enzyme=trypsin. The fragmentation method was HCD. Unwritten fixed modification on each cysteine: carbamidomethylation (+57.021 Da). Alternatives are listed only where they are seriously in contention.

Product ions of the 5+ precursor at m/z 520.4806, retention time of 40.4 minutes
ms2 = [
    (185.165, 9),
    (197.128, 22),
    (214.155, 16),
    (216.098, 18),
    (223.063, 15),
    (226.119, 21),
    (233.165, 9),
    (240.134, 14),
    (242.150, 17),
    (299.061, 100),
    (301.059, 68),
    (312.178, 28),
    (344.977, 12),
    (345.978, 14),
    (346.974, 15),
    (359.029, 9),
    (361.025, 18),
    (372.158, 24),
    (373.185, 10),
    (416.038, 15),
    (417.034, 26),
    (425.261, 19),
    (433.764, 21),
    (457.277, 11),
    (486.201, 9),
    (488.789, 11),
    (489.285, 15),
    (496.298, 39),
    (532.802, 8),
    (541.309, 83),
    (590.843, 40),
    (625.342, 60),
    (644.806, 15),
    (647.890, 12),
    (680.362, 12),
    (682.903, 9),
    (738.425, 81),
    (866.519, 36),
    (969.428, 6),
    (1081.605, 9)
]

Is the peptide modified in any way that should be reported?
Yes, the peptide has oxidation on M3.

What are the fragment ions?
541.309: y9^2; 738.425: y6; 625.342: y5; 590.843: y10^2; 496.298: y4; 866.519: y7; 312.178: y2; 372.158: b3-17; 226.119: int PQ; 433.764: y7^2; 425.261: y3; 216.098: int SQ; 242.150: b2; 214.155: a2; 489.285: y13^3; 488.789: y8-18^2; 457.277: int SQKL; 373.185: int PQF; 1081.605: y9; 486.201: b4-18; 682.903: y12^2; 969.428: b8-17

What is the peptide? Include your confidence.
QLM[Oxidation]DEKPQFTALVSQKLEALHR (0.99)